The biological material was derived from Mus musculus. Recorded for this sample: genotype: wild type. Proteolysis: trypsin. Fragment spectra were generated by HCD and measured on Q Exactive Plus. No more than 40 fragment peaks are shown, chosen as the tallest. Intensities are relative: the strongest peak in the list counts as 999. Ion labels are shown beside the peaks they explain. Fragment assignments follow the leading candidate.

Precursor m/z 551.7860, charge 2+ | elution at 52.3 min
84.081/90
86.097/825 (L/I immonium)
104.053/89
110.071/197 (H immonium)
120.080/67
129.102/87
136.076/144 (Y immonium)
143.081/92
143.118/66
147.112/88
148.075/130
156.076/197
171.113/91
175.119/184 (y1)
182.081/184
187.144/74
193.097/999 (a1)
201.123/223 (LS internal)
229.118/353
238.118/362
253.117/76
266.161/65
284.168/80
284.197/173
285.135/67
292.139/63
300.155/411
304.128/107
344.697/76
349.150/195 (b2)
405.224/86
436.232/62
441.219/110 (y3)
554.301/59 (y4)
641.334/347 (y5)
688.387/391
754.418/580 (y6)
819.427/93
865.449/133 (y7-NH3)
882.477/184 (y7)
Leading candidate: (cam)-YQLSIHER
How sure: 0.85
Not ruled out: anything else (0.15)
Modifications: carbamidomethylation on the N-terminus | Chemical formula: C48H75N15O15 | Error: +0.7 ppm | Explained intensity: 53% | Backbone bonds with an ion: 6 of 7 | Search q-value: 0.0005 | From protein: Sodium/potassium-transporting ATPase subunit alpha-2 (Atp1a2, Q6PIE5) | Residues: 486-493 | Protein's organism: Mus musculus | Measured neutral mass: 1101.557 Da | Order not fixed by the main ion series: H6-E7